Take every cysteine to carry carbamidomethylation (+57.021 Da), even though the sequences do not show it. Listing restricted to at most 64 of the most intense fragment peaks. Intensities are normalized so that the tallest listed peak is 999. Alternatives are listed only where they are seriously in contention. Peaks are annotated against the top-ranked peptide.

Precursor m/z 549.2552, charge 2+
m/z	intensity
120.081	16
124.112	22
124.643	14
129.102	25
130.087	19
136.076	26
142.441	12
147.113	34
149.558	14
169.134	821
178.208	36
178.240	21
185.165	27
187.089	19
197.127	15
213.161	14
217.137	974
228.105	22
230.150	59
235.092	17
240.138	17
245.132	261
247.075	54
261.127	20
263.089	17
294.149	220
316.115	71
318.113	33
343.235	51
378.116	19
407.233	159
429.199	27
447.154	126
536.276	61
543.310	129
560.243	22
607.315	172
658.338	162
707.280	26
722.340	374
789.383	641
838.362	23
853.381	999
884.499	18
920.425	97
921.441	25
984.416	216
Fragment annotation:
147.113  y1
294.149  y2
407.233  y3
536.276  y4
607.315  y5
722.340  y6
853.381  y7
984.416  y8
245.132  b2
129.102  y1-H2O
130.087  y1-NH3
230.150  y2-CH4SO
343.235  y3-CH4SO
658.338  y6-CH4SO
789.383  y7-CH4SO
920.425  y8-CH4SO
217.137  a2
235.092  internal-MM-CO
247.075  internal-MD
261.127  internal-IM[Oxidation]
263.089  internal-MM
316.115  internal-DAE
318.113  internal-MDA
378.116  internal-MMD
429.199  internal-DAEI
447.154  internal-MDAE
Ranking:
1. LMMDAEIM[Oxidation]K, probability 0.99
Modifications: oxidation on M8; Theoretical neutral mass: 1096.4967 Da; Mass error: -0.8 ppm; Share of listed intensity explained: 79%; Backbone bonds with an ion: 8 of 8; Precursor neutral mass: 1096.496 Da; Order not shown by the fragments: none

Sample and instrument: Organisms in this study: Spodoptera frugiperda and Trichoplusia ni. Cleaved with trypsin. Fragments with a clear isotope pattern were recalculated as singly charged ions.